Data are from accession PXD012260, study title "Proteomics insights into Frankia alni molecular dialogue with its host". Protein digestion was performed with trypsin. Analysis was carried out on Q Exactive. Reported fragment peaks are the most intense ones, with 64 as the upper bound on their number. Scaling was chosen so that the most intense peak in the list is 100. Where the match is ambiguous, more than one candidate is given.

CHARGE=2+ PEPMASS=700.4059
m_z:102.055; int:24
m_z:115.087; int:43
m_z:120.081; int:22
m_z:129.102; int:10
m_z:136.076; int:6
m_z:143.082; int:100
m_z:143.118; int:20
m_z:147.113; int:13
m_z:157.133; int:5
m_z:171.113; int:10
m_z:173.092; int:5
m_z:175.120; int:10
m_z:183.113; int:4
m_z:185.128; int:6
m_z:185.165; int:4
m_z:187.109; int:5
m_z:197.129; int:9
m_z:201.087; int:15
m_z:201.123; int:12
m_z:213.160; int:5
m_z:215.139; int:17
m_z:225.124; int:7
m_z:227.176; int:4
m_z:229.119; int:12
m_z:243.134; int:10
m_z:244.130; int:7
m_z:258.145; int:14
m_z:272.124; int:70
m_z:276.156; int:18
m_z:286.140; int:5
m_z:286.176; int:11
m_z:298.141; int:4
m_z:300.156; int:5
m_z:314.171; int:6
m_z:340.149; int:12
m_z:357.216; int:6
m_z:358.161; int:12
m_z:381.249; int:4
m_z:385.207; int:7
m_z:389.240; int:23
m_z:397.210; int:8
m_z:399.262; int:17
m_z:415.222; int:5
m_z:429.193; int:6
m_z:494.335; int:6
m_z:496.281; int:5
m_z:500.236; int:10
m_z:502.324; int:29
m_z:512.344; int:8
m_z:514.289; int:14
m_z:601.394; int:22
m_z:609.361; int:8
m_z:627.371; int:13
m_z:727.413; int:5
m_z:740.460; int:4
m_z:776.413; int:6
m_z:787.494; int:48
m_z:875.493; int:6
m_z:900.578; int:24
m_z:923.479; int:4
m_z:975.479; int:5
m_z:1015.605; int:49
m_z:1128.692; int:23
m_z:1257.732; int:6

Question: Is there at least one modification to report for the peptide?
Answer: None.

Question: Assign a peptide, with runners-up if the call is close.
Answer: AAELDLSVVLIEK
Assignment confidence: near certain

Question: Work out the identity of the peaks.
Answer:
imm(E)	102.055
a2	115.087
y1-H2O	129.102
b2	143.082
y1	147.113
int(AE-CO)	173.092
int(LS-H2O)	183.113
int(VL-CO)	185.165
int(SV)	187.109
int(AE)	201.087
int(LS)	201.123
int(VL)	213.160
int(EL-CO)	215.139
int(EL-H2O)	225.124
int(LI)	227.176
int(LD)	229.119
int(EL)	243.134
a3	244.130
y2-H2O	258.145
b3	272.124
y2	276.156
int(SVV)	286.176
int(AEL)	314.171
int(ELD-H2O)	340.149
a4	357.216
int(ELD)	358.161
b4	385.207
y3	389.240
int(LSVV)	399.262
int(DLSV)	415.222
b5	500.236
y4	502.324
y5	601.394
y7	787.494
y8	900.578
y9	1015.605
y10	1128.692
y11	1257.732

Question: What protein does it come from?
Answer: Dihydrolipoyl dehydrogenase (lpdA, Q0RFF4), residues 27 to 39.